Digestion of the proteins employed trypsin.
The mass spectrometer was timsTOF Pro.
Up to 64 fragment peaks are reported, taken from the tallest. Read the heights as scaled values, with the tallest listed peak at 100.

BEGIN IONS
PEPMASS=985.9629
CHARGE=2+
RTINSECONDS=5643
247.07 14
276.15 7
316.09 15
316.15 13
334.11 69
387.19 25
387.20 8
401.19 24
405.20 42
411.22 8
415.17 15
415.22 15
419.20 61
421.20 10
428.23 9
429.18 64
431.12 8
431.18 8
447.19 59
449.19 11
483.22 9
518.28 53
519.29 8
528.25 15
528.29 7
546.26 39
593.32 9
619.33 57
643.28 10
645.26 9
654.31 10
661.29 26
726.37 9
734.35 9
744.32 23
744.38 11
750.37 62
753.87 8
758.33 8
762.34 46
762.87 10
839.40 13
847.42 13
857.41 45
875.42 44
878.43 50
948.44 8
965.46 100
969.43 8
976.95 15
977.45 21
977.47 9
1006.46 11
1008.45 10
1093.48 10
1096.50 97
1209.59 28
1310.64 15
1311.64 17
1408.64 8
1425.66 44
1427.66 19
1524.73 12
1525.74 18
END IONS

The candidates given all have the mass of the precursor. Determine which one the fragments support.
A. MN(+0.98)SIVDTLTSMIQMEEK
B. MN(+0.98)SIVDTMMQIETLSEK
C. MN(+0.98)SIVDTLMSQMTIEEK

C, MN(+0.98)SIVDTLMSQMTIEEK.

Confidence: good, 95%
Marked peaks: [(276.15, "y2"), (405.20, "y3"), (518.28, "y4"), (619.33, "y5"), (750.37, "y6"), (878.43, "y7"), (965.46, "y8"), (1096.50, "y9"), (1209.59, "y10"), (1310.64, "y11"), (1425.66, "y12"), (1524.73, "y13"), (762.87, "y13^2"), (247.07, "b2"), (334.11, "b3"), (447.19, "b4"), (546.26, "b5"), (661.29, "b6"), (762.34, "b7"), (875.42, "b8"), (1006.46, "b9"), (1093.48, "b10"), (387.19, "y3-H2O"), (948.44, "y8-NH3"), (1408.64, "y12-NH3"), (753.87, "y13-H2O^2"), (316.09, "b3-H2O"), (429.18, "b4-H2O"), (528.25, "b5-H2O"), (643.28, "b6-H2O"), (744.32, "b7-H2O"), (857.41, "b8-H2O"), (419.20, "a4"), (847.42, "a8"), (976.95, "precursor-H2O^2"), (977.45, "precursor-NH3^2"), (316.15, "int(N(+0.98)SI)"), (1311.64, "y11 M+1"), (1525.74, "y13 M+1")]